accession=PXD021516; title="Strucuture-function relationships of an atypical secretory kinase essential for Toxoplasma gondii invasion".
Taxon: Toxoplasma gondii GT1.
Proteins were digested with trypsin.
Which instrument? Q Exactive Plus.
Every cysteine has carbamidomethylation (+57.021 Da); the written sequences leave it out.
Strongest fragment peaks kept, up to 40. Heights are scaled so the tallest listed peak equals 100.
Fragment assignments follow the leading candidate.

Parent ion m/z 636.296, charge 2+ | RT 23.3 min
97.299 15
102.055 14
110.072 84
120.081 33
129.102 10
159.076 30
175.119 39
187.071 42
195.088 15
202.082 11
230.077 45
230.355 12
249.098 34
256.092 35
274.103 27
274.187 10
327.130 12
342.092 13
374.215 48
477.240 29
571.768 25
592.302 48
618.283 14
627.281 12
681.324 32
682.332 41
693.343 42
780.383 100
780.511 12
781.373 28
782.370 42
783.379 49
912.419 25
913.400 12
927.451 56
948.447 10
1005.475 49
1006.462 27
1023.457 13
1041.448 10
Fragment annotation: 102.055 is imm E; 120.081 is imm F; 159.076 is a2; 175.119 is y1; 187.071 is b2; 256.092 is b3-H2O; 274.103 is b3; 327.130 is b4-H2O; 592.302 is y6; 780.383 is y8; 927.451 is y9
Top candidate: GESAFSTGASTTR
Probability correct: 99%
Alternatives: -
PTMs: none | Bonds covered: 6 of 12 | From protein: Ubiquitin family protein (TGGT1_212820, S7W3R9) | Protein positions: 289-301